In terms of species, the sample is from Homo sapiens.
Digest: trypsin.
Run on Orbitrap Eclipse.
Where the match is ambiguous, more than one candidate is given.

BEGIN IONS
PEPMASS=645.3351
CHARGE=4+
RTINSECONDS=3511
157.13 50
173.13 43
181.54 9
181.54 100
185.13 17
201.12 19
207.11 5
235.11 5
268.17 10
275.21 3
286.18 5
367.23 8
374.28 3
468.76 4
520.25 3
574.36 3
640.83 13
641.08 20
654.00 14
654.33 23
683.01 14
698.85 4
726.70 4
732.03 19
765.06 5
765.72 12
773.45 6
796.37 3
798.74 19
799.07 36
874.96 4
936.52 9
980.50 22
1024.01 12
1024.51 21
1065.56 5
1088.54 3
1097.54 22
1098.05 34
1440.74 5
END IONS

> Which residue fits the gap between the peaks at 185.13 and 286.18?
Observed 101.05, residue mass 101.05, matched to threonine (T).

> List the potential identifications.
AITVFSPDGHLFQ[+0.9840]VEYAQEAVKK
Probability correct: 95%

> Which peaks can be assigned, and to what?
| m/z | ion |
|---|---|
| 157.13 | a(2) |
| 173.13 | internal TV-CO |
| 185.13 | b(2) |
| 201.12 | internal TV |
| 207.11 | internal FS-CO |
| 235.11 | internal FS |
| 268.17 | b(3)-H2O |
| 275.21 | y(2) |
| 286.18 | b(3) |
| 367.23 | b(4)-H2O |
| 374.28 | y(3) |
| 468.76 | y(8)^2 |
| 520.25 | internal PDGHL |
| 574.36 | y(5) |
| 640.83 | precursor-H2O^4 |
| 641.08 | precursor-NH3^4 |
| 654.00 | y(17)^3 |
| 654.33 | y(17)^3 iso1 |
| 683.01 | y(18)^3 |
| 698.85 | b(13)-H2O^2 |
| 732.03 | y(19)^3 |
| 765.06 | y(20)^3 |
| 773.45 | y(7) |
| 798.74 | y(21)^3 |
| 799.07 | y(21)^3 iso1 |
| 936.52 | y(8) |
| 980.50 | y(17)^2 |
| 1024.01 | y(18)^2 |
| 1024.51 | y(18)^2 iso1 |
| 1065.56 | y(9) |
| 1088.54 | y(19)-H2O^2 |
| 1097.54 | y(19)^2 |
| 1098.05 | y(19)^2 iso1 |
| 1440.74 | y(12) |

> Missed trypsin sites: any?
The peptide has 1, after K22.